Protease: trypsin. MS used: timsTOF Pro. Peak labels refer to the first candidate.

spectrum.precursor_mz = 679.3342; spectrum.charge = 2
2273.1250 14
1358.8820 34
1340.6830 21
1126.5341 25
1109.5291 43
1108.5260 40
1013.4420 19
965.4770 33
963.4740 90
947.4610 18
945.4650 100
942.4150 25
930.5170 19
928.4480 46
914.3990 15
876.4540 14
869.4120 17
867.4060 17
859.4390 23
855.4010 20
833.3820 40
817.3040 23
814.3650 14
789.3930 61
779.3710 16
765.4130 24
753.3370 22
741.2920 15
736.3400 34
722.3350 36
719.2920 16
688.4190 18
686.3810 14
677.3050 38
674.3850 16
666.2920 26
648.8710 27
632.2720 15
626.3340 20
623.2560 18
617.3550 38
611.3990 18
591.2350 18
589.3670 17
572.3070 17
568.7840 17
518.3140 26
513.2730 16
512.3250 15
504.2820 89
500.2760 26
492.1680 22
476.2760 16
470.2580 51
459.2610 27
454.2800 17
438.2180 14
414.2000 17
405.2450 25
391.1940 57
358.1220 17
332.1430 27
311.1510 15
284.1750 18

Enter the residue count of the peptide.
It contains 13 residues.

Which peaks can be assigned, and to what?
[(504.28, "b5"), (589.37, "a6"), (617.36, "b6"), (674.39, "b7"), (741.29, "y7"), (876.45, "b9"), (945.47, "b10-H2O"), (963.47, "b10"), (1108.53, "b11-H2O"), (1109.53, "b11-H2O M+1"), (1126.53, "b11")]

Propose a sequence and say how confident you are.
YGVIALGDSSYVN - very strong, 98%

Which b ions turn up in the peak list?
b5, b6, b7, b9, b10 and b11.

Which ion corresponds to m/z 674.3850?
The ion observed at m/z 674.3850 is b7. It represents the first 7 residues (YGVIALG), charge 1+.